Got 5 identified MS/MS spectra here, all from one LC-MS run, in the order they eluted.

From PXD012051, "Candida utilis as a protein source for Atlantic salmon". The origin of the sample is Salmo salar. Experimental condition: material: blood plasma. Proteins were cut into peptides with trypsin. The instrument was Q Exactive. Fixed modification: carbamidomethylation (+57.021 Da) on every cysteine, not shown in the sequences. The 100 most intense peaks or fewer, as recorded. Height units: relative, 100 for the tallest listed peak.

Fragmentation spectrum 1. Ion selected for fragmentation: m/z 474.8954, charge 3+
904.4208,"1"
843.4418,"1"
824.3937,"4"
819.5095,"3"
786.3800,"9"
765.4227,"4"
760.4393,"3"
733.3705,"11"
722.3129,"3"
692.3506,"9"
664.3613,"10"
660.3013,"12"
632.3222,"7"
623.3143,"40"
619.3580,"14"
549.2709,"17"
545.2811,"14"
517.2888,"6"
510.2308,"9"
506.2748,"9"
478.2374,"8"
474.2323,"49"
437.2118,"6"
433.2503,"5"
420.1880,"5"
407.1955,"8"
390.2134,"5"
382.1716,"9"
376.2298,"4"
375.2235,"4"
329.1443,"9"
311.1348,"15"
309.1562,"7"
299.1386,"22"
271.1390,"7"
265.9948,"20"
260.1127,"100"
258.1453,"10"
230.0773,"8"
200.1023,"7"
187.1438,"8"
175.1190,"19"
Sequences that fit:
  QAAGAEAFQAAMEK	90%
Matched intensity: 22% | Cleavages seen: 6 of 13 | Precursor neutral mass: 1421.664 Da
Fragment matches:
| m/z | ion |
|---|---|
| 407.1955 | y3 |
| 478.2374 | y4 |
| 549.2709 | y5 |
| 824.3937 | y7 |
| 200.1023 | b2 |
| 271.1390 | b3 |
| 258.1453 | y2-H2O |
| 660.3013 | y6-NH3 |
| 311.1348 | b4-NH3 |
| 382.1716 | b5-NH3 |
| 510.2308 | b6-H2O |
| 329.1443 | int(AGAE) |
Probable co-eluting peptide: TRTWFTEQLDK (3+), giving y3 375.2235, b4 545.2811, y5 632.3222, b5 692.3506, y6 733.3705

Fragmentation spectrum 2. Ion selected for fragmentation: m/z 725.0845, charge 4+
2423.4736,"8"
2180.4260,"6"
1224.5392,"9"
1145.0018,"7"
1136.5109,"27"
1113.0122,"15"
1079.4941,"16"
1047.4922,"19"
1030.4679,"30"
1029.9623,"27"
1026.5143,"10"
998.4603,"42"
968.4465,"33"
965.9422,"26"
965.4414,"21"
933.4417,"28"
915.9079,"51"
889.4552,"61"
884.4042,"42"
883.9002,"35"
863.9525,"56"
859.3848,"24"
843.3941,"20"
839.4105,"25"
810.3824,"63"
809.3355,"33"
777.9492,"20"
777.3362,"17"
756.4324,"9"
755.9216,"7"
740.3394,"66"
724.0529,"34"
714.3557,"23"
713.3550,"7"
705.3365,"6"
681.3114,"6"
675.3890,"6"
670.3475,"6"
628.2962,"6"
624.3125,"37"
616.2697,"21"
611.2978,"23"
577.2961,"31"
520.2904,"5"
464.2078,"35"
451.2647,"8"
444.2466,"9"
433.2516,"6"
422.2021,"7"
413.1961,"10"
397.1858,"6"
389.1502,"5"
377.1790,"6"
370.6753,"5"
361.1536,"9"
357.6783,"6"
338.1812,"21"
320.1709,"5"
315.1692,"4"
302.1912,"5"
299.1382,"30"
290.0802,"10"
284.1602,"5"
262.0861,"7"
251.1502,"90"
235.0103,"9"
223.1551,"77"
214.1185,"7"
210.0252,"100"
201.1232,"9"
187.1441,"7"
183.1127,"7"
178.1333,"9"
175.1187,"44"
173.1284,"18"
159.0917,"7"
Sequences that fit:
  HLSLCEVEVNVGSRPDM[Oxidation]DEHLSSDR	99%
Matched intensity: 57% | Cleavages seen: 15 of 24 | Precursor neutral mass: 2896.309 Da
Fragment matches:
| m/z | ion |
|---|---|
| 175.1187 | y1 |
| 377.1790 | y3 |
| 464.2078 | y4 |
| 577.2961 | y5 |
| 714.3557 | y6 |
| 357.6783 | y6++ |
| 843.3941 | y7 |
| 422.2021 | y7++ |
| 809.3355 | y14++ |
| 915.9079 | y16++ |
| 965.4414 | y17++ |
| 1029.9623 | y18++ |
| 1079.4941 | y19++ |
| 251.1502 | b2 |
| 338.1812 | b3 |
| 451.2647 | b4 |
| 611.2978 | b5 |
| 740.3394 | b6 |
| 370.6753 | b6++ |
| 839.4105 | b7 |
| 968.4465 | b8 |
| 413.1961 | y7-H2O++ |
| 883.9002 | y16-CH4SO++ |
| 933.4417 | y17-CH4SO++ |
| 1047.4922 | y19-CH4SO++ |
| 320.1709 | b3-H2O |
| 433.2516 | b4-H2O |
| 223.1551 | a2 |
| 173.1284 | int(LS-CO) |
| 183.1127 | int(LS-H2O) |
| 201.1232 | int(LS) |
| 214.1185 | int(VN) |
| 262.0861 | int(CE-CO) |
| 290.0802 | int(CE) |
| 361.1536 | int(SLC) |
| 389.1502 | int(CEV) |
| 884.4042 | y16-CH4SO++ isotope |
| 965.9422 | y17++ isotope |
| 1030.4679 | y18++ isotope |

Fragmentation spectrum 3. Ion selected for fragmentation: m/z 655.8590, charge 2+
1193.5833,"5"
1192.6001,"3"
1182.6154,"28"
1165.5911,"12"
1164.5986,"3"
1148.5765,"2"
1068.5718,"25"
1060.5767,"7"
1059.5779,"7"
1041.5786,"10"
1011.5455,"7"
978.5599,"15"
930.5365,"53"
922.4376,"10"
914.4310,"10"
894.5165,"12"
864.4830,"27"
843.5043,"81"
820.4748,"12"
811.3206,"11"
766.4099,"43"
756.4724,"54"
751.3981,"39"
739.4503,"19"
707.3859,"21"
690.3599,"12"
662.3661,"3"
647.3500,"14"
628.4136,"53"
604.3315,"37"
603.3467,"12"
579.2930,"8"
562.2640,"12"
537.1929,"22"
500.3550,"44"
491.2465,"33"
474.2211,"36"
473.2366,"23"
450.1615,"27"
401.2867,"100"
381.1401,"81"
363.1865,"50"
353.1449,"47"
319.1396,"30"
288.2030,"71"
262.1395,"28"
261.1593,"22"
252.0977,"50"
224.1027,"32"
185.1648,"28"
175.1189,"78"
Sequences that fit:
  KNGFLFIQTDK	99%
Matched intensity: 30% | Cleavages seen: 10 of 10 | Precursor neutral mass: 1309.703 Da
Fragment matches:
| m/z | ion |
|---|---|
| 262.1395 | y2 |
| 363.1865 | y3 |
| 491.2465 | y4 |
| 604.3315 | y5 |
| 751.3981 | y6 |
| 864.4830 | y7 |
| 1011.5455 | y8 |
| 1068.5718 | y9 |
| 1182.6154 | y10 |
| 707.3859 | b6 |
| 820.4748 | b7 |
| 1164.5986 | b10 |
| 473.2366 | y4-H2O |
| 474.2211 | y4-NH3 |
| 1165.5911 | y10-NH3 |
| 690.3599 | b6-NH3 |
| 647.3500 | precursor-NH3++ |
| 319.1396 | int(NGF) |

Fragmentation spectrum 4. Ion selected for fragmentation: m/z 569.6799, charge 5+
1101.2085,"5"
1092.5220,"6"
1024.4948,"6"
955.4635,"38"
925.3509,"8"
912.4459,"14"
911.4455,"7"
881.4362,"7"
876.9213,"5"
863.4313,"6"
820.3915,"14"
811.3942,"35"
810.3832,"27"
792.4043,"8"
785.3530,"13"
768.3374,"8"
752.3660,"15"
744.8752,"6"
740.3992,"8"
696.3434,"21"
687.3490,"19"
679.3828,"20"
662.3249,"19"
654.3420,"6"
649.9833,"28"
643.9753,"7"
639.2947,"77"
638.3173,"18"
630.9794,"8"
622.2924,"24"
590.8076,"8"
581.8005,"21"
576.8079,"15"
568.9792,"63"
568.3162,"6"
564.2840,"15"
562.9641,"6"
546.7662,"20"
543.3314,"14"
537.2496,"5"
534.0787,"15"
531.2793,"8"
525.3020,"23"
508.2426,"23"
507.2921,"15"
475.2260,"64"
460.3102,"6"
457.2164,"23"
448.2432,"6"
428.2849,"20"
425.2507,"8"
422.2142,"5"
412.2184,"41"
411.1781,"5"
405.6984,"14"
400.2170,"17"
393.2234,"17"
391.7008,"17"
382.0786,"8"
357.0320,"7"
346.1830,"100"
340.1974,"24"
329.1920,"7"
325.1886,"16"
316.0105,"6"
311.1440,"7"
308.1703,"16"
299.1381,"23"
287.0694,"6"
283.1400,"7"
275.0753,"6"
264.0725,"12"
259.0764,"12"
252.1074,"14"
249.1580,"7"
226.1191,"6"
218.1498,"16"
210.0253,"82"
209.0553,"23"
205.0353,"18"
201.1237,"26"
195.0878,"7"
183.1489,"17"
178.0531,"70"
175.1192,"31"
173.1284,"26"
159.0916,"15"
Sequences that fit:
  GDKVSWHLSGLGSEADIHGLYFEGNR	90%
Matched intensity: 34% | Cleavages seen: 12 of 25 | Precursor neutral mass: 2843.363 Da
Fragment matches:
| m/z | ion |
|---|---|
| 175.1192 | y1 |
| 346.1830 | y3 |
| 475.2260 | y4 |
| 622.2924 | y5 |
| 785.3530 | y6 |
| 955.4635 | y8 |
| 1092.5220 | y9 |
| 546.7662 | y9++ |
| 696.3434 | y12++ |
| 400.2170 | b4 |
| 810.3832 | b7 |
| 405.6984 | b7++ |
| 590.8076 | b11++ |
| 820.3915 | b16++ |
| 876.9213 | b17++ |
| 687.3490 | b20+++ |
| 457.2164 | y4-H2O |
| 768.3374 | y6-NH3 |
| 283.1400 | b3-H2O |
| 581.8005 | b11-H2O++ |
| 811.3942 | b16-H2O++ |
| 308.1703 | int(IHG) |
| 411.1781 | int(SWH) |
| 159.0916 | imm(W) |

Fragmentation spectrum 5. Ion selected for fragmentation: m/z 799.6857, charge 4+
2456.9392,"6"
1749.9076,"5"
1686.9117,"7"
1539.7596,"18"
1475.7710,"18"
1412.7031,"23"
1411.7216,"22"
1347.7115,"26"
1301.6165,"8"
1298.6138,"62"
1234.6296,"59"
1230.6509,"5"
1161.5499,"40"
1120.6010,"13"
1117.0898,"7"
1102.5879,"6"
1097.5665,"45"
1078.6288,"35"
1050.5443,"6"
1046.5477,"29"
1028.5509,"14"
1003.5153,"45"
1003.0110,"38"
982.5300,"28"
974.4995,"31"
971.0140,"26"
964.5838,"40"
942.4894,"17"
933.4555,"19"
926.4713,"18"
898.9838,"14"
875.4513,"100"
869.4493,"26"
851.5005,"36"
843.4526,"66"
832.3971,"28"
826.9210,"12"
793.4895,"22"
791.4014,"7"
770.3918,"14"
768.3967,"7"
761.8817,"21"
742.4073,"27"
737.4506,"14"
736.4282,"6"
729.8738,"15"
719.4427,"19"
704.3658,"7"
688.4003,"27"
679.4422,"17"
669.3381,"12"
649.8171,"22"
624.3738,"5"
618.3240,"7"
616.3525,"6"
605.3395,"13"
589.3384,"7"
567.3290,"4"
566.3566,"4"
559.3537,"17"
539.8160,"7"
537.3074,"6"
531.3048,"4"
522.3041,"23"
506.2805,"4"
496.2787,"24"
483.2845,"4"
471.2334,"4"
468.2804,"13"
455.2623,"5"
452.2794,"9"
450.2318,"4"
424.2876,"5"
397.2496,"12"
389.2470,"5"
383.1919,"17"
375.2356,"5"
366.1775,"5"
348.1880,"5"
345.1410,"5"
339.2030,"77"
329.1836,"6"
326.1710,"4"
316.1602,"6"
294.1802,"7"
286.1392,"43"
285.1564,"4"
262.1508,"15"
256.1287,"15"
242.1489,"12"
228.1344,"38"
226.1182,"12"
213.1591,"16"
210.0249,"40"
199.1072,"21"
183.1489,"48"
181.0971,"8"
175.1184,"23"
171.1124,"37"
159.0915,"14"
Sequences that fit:
  IGDPIKINLNLGPTPIQIHDLTYM[Oxidation]FLSR	99%
Matched intensity: 70% | Cleavages seen: 25 of 27 | Precursor neutral mass: 3194.714 Da
Fragment matches:
| m/z | ion |
|---|---|
| 175.1184 | y1 |
| 262.1508 | y2 |
| 375.2356 | y3 |
| 522.3041 | y4 |
| 669.3381 | y5 |
| 832.3971 | y6 |
| 933.4555 | y7 |
| 1046.5477 | y8 |
| 1161.5499 | y9 |
| 1298.6138 | y10 |
| 649.8171 | y10++ |
| 1411.7216 | y11 |
| 471.2334 | y11+++ |
| 1539.7596 | y12 |
| 770.3918 | y12++ |
| 826.9210 | y13++ |
| 1749.9076 | y14 |
| 875.4513 | y14++ |
| 974.4995 | y16++ |
| 1003.0110 | y17++ |
| 171.1124 | b2 |
| 286.1392 | b3 |
| 383.1919 | b4 |
| 496.2787 | b5 |
| 624.3738 | b6 |
| 737.4506 | b7 |
| 851.5005 | b8 |
| 964.5838 | b9 |
| 1078.6288 | b10 |
| 539.8160 | b10++ |
| 605.3395 | y5-CH4SO |
| 326.1710 | y5-H2O++ |
| 869.4493 | y7-CH4SO |
| 982.5300 | y8-CH4SO |
| 1097.5665 | y9-CH4SO |
| 1347.7115 | y11-CH4SO |
| 1475.7710 | y12-CH4SO |
| 761.8817 | y12-NH3++ |
| 843.4526 | y14-CH4SO++ |
| 971.0140 | y17-CH4SO++ |
| 1050.5443 | y18-H2O++ |
| 719.4427 | b7-H2O |
| 531.3048 | b10-NH3++ |
| 616.3525 | b12-NH3++ |
| 468.2804 | a5 |
| 181.0971 | int(PT-H2O) |
| 199.1072 | int(PT) |
| 228.1344 | int(IN) |
| 242.1489 | int(IQ) |
| 256.1287 | int(GPT) |
| 285.1564 | int(NLG) |
| 339.2030 | int(PIQ) |
| 366.1775 | int(IHD) |
| 455.2623 | int(INLN) |
| 1003.5153 | y17++ isotope |